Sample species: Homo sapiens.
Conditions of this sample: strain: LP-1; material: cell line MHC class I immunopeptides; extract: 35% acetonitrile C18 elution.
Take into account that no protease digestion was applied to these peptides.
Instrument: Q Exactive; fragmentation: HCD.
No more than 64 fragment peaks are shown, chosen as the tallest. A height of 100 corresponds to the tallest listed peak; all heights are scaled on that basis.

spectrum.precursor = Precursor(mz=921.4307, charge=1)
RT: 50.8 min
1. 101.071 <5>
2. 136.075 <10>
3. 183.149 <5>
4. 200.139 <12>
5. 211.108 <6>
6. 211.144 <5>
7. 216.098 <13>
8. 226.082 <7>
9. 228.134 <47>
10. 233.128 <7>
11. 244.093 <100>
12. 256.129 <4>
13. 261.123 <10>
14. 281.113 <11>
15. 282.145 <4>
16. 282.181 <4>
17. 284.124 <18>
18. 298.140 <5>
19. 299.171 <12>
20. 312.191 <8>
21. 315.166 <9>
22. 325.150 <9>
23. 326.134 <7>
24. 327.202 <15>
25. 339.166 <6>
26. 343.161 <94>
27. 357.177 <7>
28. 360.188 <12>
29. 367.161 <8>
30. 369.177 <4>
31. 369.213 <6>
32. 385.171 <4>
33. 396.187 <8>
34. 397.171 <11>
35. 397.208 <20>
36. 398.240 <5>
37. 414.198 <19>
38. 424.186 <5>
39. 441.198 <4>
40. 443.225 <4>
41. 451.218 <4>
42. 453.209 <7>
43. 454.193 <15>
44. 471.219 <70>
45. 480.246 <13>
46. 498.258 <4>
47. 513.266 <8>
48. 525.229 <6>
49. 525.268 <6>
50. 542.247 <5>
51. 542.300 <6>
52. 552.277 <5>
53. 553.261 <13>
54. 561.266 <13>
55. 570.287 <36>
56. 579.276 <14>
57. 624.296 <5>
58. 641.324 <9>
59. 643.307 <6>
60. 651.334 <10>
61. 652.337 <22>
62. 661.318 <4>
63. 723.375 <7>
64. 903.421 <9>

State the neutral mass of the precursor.
The calculation (m/z − 1.00728) × 1 returns 920.423 Da.

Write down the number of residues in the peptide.
A total of 8 residues.

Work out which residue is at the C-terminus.
Phenylalanine (F)

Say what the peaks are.
281.113 (y2), 451.218 (y4), 579.276 (y5), 244.093 (b2), 343.161 (b3), 471.219 (b4), 570.287 (b5), 641.324 (b6), 561.266 (y5-H2O), 661.318 (y6-NH3), 453.209 (b4-H2O), 454.193 (b4-NH3), 552.277 (b5-H2O), 553.261 (b5-NH3), 624.296 (b6-NH3), 216.098 (a2), 315.166 (a3), 443.225 (a4), 903.421 (prec-H2O), 200.139 (int VQ-CO), 228.134 (int VQ), 299.171 (int QVA), 327.202 (int VQV), 339.166 (int EVQ-H2O), 357.177 (int EVQ), 398.240 (int VQVA), 414.198 (int QVAD), 101.071 (imm. Q)

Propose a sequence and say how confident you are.
NEVQVADF
Certainty: near certain
Other candidates: none found